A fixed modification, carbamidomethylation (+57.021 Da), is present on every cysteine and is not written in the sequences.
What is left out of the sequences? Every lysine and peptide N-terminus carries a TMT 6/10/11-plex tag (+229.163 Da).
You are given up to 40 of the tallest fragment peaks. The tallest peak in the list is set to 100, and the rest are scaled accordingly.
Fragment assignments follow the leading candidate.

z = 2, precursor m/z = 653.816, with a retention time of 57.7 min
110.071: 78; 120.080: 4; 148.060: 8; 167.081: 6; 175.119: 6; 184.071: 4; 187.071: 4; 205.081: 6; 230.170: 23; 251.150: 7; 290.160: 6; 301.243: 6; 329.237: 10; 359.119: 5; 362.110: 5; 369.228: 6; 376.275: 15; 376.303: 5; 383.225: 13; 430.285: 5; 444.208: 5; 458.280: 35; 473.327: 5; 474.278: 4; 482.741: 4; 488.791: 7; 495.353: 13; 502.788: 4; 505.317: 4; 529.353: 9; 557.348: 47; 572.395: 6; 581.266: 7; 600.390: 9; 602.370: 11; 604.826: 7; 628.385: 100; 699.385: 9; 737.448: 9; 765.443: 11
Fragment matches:
148.06: y1 +E
205.08: y2 +G
329.24: b1 +V
458.28: b2 +E
557.35: b3 +V
628.39: b4 +A
765.44: b5 +H
383.23: b5^2
187.07: y2-18
444.21: y5-98
581.27: y6-98
474.28: b7-98^2
502.79: b8-98^2
301.24: a1
430.29: a2
529.35: a3
600.39: a4
737.45: a5
604.83: precursor-98^2
251.15: int HI
110.07: H immonium
230.17: cleaved tag
Top hit: VEVAHIS[Phospho]GGE (confidence 0.99)
PTMs: phosphorylation on S7
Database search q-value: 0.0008
Measured neutral mass: 1305.617 Da
Order taken from the database: I6-G8

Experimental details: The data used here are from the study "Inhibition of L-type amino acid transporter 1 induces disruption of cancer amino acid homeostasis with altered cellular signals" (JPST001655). Organism(s): Homo sapiens. Conditions of this sample: material: biliary tract cancer cells; strain: KKU-100; time: 15 min; extract: Fe(III)-IMAC phosphopeptide enrichment. Digestion protease: trypsin. The experiment used Q Exactive as its mass spectrometer.